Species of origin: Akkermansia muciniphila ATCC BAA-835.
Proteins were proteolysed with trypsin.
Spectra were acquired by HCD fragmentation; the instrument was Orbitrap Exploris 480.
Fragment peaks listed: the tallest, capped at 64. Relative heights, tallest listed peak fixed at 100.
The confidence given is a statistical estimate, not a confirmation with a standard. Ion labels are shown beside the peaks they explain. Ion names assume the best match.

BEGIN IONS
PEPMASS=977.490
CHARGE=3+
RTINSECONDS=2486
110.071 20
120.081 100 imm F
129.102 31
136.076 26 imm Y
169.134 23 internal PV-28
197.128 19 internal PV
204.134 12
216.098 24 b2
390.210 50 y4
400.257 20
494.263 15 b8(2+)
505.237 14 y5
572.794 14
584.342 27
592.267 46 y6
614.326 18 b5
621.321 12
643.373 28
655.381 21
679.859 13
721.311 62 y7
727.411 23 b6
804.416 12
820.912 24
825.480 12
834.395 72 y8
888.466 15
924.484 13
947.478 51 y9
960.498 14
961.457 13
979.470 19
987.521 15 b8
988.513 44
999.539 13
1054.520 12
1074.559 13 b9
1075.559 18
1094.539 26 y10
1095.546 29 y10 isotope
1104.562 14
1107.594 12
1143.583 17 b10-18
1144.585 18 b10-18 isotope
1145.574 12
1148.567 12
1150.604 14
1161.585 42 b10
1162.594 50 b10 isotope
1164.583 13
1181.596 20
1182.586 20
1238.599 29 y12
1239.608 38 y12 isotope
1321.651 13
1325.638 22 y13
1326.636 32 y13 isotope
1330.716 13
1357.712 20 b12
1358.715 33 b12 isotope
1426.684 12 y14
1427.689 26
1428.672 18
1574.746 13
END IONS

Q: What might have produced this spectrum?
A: NTEIRLPYSSPVFTSGSFLLESDGTGR (prob. 0.99)

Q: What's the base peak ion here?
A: The m/z 120.081 peak is imm F, meaning the immonium ion of phenylalanine.

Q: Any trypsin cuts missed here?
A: 1, located after R5.

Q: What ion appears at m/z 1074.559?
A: The signal at m/z 1074.559 is annotated b9: the first 9 residues (NTEIRLPYS), charge 1+.

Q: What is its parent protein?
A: AsmA-like C-terminal domain-containing protein (Amuc_1639, B2UM15), residues 384 to 410.